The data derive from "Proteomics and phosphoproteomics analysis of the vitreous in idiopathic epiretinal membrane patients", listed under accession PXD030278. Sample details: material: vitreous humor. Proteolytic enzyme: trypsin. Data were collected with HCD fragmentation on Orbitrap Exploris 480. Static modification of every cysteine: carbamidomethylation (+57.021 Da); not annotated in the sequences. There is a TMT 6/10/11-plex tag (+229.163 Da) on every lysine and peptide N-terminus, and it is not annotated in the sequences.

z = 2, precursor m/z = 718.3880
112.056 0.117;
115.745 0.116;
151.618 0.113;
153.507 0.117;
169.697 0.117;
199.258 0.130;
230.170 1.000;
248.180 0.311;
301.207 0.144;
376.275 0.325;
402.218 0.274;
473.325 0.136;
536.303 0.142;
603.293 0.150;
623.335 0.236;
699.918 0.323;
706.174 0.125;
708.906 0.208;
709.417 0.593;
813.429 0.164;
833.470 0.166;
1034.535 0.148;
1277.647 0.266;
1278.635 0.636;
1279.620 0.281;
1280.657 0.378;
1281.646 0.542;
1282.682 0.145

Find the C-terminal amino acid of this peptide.
It is lysine (K).

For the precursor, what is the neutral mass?
With 1.00728 as the proton mass, (m/z − 1.00728) × 2 = 1434.761 Da.

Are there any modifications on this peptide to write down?
None.

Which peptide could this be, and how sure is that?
{"GDSGGPLSCK": "99%"}

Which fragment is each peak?
230.170 = whole tag, 376.275 = y1, 402.218 = b2, 536.303 = y2, 603.293 = b5, 623.335 = y3, 813.429 = b7, 833.470 = y5, 1034.535 = y8

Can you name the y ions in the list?
y1, y2, y3, y5 and y8.

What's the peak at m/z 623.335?
The ion observed at m/z 623.335 is y3. It represents the last 3 residues (SCK), charge 1+.

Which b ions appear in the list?
b2, b5 and b7.